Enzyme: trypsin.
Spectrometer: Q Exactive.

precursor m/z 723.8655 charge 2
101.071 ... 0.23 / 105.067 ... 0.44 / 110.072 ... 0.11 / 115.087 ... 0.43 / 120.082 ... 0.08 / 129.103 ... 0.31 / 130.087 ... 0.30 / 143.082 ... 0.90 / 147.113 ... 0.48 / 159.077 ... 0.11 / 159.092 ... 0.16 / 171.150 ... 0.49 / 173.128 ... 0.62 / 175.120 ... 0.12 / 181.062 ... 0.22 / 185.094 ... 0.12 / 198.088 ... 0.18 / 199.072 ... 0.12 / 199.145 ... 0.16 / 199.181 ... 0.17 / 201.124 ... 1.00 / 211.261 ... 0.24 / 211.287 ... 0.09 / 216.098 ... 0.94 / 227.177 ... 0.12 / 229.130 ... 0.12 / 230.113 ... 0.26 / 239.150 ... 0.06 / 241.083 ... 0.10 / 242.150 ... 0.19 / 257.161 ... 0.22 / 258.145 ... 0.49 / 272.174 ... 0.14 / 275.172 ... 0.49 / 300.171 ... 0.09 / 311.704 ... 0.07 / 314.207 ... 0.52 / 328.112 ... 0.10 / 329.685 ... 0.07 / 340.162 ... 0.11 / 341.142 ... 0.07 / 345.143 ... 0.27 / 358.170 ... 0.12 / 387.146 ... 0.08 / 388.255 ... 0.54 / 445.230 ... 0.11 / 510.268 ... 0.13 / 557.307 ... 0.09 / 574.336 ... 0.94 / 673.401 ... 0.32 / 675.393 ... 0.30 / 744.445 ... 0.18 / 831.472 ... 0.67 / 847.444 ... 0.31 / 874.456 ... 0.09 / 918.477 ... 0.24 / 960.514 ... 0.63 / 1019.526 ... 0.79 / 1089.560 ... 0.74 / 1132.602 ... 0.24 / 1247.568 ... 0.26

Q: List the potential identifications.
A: {"AASQEESAVWLQK": "confident, 99%"}

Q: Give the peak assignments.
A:
* 147.113 = y1
* 275.172 = y2
* 388.255 = y3
* 574.336 = y4
* 673.401 = y5
* 744.445 = y6
* 831.472 = y7
* 960.514 = y8
* 1089.560 = y9
* 143.082 = b2
* 230.113 = b3
* 358.170 = b4
* 129.103 = y1-H2O
* 130.087 = y1-NH3
* 257.161 = y2-H2O
* 258.145 = y2-NH3
* 557.307 = y4-NH3
* 340.162 = b4-H2O
* 341.142 = b4-NH3
* 115.087 = a2
* 159.077 = int. AS
* 198.088 = int. SQ-H2O
* 216.098 = int. SQ
* 242.150 = int. LQ
* 272.174 = int. WL-CO
* 300.171 = int. WL
* 345.143 = int. SQE
* 101.071 = imm. Q
* 159.092 = imm. W

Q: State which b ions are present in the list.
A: b2, b3 and b4.